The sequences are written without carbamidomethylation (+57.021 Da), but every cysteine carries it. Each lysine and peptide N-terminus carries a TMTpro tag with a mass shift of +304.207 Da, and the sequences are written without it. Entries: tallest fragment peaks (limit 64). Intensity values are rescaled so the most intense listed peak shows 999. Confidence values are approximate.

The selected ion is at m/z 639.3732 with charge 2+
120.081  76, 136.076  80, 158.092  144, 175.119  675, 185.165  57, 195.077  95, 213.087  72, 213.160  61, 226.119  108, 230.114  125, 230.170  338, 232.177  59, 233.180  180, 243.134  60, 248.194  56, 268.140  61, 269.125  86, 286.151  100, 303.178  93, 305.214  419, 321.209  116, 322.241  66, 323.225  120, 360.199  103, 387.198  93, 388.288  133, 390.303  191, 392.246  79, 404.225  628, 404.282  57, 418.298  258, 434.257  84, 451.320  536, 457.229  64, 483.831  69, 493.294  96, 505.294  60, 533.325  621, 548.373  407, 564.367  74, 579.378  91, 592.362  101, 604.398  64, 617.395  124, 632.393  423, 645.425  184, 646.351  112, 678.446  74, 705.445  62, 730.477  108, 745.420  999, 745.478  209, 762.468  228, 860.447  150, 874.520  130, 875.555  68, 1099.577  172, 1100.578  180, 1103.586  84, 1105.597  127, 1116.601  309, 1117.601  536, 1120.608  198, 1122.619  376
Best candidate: LDVLETQR, very strong, 99%
Share of listed intensity explained: 48% | Species: Rattus norvegicus | Order not shown by the fragments: none
Identified fragments: 175.119 (y(1)), 303.178 (y(2)), 404.225 (y(3)), 646.351 (y(5)), 745.420 (y(6)), 860.447 (y(7)), 418.298 (b(1)), 533.325 (b(2)), 632.393 (b(3)), 745.478 (b(4)), 874.520 (b(5)), 158.092 (y(1)-NH3), 286.151 (y(2)-NH3), 387.198 (y(3)-NH3), 390.303 (a(1)), 604.398 (a(3)), 185.165 (VL-CO internal), 213.160 (VL internal), 230.114 (TQ internal), 243.134 (LE internal), 457.229 (DVLE internal), 305.214 (whole tag)

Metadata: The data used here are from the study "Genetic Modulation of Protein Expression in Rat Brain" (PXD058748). Species of origin: Rattus norvegicus. Conditions of this sample: material: whole brain. The sample was digested using trypsin. Instrument = Orbitrap Fusion; fragmentation = HCD.